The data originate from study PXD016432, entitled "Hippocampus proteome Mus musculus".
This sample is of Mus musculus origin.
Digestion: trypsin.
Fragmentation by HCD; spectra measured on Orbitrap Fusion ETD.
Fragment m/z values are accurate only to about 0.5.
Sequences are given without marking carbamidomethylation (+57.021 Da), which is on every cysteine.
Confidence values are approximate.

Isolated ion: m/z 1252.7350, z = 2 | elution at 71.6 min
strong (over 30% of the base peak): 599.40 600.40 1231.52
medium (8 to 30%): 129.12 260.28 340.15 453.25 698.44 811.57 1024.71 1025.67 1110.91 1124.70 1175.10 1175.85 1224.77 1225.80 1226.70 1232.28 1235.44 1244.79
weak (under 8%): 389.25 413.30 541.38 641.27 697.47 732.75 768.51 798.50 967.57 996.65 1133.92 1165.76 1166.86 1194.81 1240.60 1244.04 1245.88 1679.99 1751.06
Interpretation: [Carbamyl]-IKPTTLQVENISIGGVLVPLELK [fair, 65%]; or IK[Carbamyl]PTTLQVENISIGGVLVPLELK [speculative, 10%]
The peaks do not settle the modification site.
Observed mass: 2503.455 Da
Ions assigned for the first candidate:
260.28 y2
389.25 y3
599.40 y5
698.44 y6
811.57 y7
967.57 y9
1024.71 y10
1224.77 y12
1679.99 y16
1110.91 y21 2+
1175.10 y22 2+
697.47 b6
1165.76 y22-H2O 2+
129.12 a1 or y1-H2O
600.40 y5 isotope
1225.80 y12 isotope